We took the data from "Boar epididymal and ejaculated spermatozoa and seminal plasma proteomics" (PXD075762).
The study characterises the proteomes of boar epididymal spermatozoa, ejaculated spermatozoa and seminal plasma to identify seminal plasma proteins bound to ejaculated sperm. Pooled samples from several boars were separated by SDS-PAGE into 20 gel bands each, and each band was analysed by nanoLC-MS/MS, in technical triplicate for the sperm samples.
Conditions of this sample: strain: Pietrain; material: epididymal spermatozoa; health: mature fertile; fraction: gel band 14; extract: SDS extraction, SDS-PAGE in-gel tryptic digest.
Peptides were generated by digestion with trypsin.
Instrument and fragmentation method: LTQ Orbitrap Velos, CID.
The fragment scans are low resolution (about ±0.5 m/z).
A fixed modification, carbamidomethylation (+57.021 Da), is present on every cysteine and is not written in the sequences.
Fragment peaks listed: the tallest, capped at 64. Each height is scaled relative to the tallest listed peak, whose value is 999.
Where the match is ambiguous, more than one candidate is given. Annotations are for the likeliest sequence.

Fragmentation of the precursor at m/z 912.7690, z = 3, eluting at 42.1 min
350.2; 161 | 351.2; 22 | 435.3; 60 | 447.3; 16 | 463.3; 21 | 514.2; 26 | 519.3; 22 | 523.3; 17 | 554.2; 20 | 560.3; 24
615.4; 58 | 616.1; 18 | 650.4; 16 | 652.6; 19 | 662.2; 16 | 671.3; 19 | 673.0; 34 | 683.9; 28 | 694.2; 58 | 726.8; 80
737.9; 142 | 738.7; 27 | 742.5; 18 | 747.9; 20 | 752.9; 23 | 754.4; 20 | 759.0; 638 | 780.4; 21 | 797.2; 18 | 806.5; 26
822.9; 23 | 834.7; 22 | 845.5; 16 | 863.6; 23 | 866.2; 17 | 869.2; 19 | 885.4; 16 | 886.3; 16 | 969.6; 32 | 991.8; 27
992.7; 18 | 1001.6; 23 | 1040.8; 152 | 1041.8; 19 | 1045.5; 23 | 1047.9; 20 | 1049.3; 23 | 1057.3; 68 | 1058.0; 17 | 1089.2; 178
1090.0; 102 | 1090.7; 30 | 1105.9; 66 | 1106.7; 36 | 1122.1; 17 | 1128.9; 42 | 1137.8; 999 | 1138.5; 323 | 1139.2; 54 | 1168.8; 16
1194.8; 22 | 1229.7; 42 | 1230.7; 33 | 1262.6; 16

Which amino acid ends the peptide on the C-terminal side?
Arginine (R)

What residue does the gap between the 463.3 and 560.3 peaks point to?
The spacing comes out at 97.0. That corresponds to proline (P), residue mass 97.1.

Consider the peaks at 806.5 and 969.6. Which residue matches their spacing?
Gap 163.1: tyrosine (Y), residue mass 163.1.

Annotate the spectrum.
- y(4), 519.3
- y(7), 806.5
- y(8), 969.6
- y(10), 1229.7
- y(11)²⁺, 683.9
- y(17)²⁺, 1040.8
- y(18)²⁺, 1089.2
- y(19)²⁺, 1137.8
- y(19)³⁺, 759.0
- b(3), 350.2
- b(4), 463.3
- b(5), 560.3
- b(3) iso1, 351.2
- y(10) iso1, 1230.7

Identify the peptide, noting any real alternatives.
SFDIPPPPM(ox)DEKHPYYSSISKER (secure, 99%)